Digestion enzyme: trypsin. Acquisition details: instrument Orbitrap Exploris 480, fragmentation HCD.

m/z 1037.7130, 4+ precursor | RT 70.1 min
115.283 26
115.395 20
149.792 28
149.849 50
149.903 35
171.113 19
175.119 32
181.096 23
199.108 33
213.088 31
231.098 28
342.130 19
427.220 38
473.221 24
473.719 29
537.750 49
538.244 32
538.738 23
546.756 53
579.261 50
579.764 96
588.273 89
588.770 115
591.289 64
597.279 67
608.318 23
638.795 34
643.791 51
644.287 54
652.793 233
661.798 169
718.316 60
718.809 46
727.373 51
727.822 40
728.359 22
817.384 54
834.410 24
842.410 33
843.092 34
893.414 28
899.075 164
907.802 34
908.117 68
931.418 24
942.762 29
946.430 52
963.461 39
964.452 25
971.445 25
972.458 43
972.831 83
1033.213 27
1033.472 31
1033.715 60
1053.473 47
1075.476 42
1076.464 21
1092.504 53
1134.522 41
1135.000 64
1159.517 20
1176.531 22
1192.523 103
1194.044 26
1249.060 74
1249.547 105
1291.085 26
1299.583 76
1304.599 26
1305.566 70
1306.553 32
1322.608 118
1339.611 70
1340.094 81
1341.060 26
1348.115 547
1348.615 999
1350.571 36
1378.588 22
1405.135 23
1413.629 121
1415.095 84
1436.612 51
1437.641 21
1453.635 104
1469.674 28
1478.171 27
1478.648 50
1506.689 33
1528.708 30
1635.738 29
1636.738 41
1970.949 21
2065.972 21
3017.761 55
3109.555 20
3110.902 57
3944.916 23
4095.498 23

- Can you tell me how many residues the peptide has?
  The peptide has 33 residues.

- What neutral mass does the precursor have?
  4146.823 Da [(m/z − 1.00728) × 4].

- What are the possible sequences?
  QPRPEPEEETEMPTLDYNDQIEKEDYEDFEYIR [99%]

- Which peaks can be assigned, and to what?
  171.11 (int. PT-CO), 175.12 (y1), 181.10 (int. PT-H2O), 199.11 (int. PT), 213.09 (int. ET-H2O), 231.10 (int. ET), 427.22 (int. PTLD), 473.22 (b8-H2O 2+), 473.72 (b8-NH3 2+), 537.75 (b9-H2O 2+), 538.24 (b9-NH3 2+), 546.76 (b9 2+), 588.27 (b10-H2O 2+), 588.77 (b10-NH3 2+), 591.29 (b5-NH3), 597.28 (b10 2+), 608.32 (b5), 652.79 (b11-H2O 2+), 661.80 (b11 2+), 718.32 (b12-H2O 2+), 718.81 (b12-NH3 2+), 727.37 (y5), 817.38 (b7-NH3), 834.41 (b7), 842.41 (y6), 899.08 (y21 3+), 931.42 (b16-H2O 2+), 942.76 (y22 3+), 946.43 (b8-NH3), 963.46 (b8), 971.45 (y7), 1033.21 (precursor-H2O 4+), 1033.47 (precursor-NH3 4+), 1033.72 (precursor-NH3 4+ 13C), 1053.47 (y16 2+), 1075.48 (b9-NH3), 1092.50 (b9), 1134.52 (y8), 1135.00 (y17 2+), 1176.53 (b10-NH3), 1192.52 (y18 2+), 1249.06 (y19 2+), 1249.55 (y9), 1291.09 (y20-NH3 2+), 1299.58 (y20 2+), 1304.60 (b11-H2O), 1305.57 (b11-NH3), 1322.61 (b11), 1339.61 (y21-NH3 2+), 1348.12 (y21 2+), 1348.62 (y21 2+ 13C), 1378.59 (y10), 1405.14 (y22-NH3 2+), 1413.63 (y22 2+), 1436.61 (b12-NH3), 1453.64 (b12), 1478.17 (y23 2+), 1506.69 (y11), 1528.71 (y24 2+), 1635.74 (y12), 1636.74 (y12 13C)

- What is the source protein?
  Adipocyte enhancer-binding protein 1 (Aebp1, Q640N1), residues 216 to 248.

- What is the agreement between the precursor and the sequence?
  The error is +1.6 ppm relative to the theoretical m/z of 1037.7114.